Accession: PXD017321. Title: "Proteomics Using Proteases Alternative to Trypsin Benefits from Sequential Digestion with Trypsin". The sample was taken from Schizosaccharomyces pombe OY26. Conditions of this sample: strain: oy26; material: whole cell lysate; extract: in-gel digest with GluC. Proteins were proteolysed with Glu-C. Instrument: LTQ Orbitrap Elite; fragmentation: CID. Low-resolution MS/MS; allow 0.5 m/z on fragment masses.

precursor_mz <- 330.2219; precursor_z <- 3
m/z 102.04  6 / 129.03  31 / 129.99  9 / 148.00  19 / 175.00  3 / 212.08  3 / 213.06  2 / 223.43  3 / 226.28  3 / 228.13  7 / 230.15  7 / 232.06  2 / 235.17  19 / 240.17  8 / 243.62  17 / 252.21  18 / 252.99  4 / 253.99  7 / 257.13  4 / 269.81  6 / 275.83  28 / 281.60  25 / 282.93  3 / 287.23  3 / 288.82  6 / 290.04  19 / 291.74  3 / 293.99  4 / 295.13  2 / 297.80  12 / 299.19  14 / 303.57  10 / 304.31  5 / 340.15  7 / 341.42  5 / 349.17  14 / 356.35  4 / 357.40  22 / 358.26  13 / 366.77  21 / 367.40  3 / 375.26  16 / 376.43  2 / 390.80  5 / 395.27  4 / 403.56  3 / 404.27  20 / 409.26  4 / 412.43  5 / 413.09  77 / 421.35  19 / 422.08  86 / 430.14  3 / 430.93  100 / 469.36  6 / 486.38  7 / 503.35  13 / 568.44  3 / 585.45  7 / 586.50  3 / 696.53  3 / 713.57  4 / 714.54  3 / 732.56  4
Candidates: {"KKTKKVKE": "99%"}
Calculated mass: 987.6441 Da
Mass error: -0.2 ppm
Share of listed intensity explained: 41%
Backbone bonds with an ion: 6 of 7
Source protein: Heat shock protein 90 homolog (swo1, P41887)
Organism: Schizosaccharomyces pombe
Neutral mass: 987.644 Da
Residues whose order the peaks leave open: T3-K4
Labelled peaks: b2²⁺ at 129.03; y1 at 148.00; b2-NH3 at 240.17; y4²⁺ at 252.21; b2 at 257.13; b7³⁺ or y7-H2O³⁺ at 281.60; b5-NH3²⁺ or b5-H2O²⁺ at 299.19; b6²⁺ at 357.40; y6²⁺ at 366.77; y3 at 375.26; y3+i at 376.43; b7²⁺ at 421.35; y7²⁺ at 430.93; b4 at 486.38; y4 at 503.35; b6 at 713.57; y6 at 732.56